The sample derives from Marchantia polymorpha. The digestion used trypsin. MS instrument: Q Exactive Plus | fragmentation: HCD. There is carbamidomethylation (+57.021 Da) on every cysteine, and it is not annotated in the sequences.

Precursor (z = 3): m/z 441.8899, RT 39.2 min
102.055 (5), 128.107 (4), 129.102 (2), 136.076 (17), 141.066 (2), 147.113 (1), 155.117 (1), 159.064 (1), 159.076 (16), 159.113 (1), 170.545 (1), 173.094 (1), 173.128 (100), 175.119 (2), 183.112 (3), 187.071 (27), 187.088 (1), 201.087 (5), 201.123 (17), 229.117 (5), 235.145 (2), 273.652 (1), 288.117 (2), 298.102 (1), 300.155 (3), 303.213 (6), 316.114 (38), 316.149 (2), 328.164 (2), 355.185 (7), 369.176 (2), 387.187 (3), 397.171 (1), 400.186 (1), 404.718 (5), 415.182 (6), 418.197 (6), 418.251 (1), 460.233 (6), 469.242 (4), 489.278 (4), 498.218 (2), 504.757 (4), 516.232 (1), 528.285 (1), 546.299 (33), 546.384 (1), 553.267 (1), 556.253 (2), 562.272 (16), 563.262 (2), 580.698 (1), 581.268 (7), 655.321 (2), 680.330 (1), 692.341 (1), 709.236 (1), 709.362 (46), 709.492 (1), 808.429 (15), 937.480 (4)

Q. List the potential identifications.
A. SLDAEVYGADRK
Conf.: 0.99

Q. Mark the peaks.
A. 102.055 is imm E, 129.102 is y(1)-18, 136.076 is imm Y, 147.113 is y(1), 159.076 is int DA-28, 173.094 is int AE-28, 173.128 is a(2), 183.112 is b(2)-18, 187.071 is int DA, 201.087 is int AE, 201.123 is b(2), 229.117 is int LD, 273.652 is y(5)^2, 298.102 is int DAE-18, 300.155 is int LDA, 303.213 is y(2), 316.114 is int DAE, 316.149 is b(3), 355.185 is y(6)^2, 369.176 is b(4)-18, 387.187 is b(4), 404.718 is y(7)^2, 415.182 is int DAEV, 460.233 is y(8)-18^2, 469.242 is y(8)^2, 489.278 is y(4), 498.218 is b(5)-18, 504.757 is y(9)^2, 516.232 is b(5), 528.285 is y(5)-18, 546.299 is y(5), 553.267 is y(10)-18^2, 562.272 is y(10)^2, 692.341 is y(6)-17, 709.362 is y(6), 808.429 is y(7), 937.480 is y(8)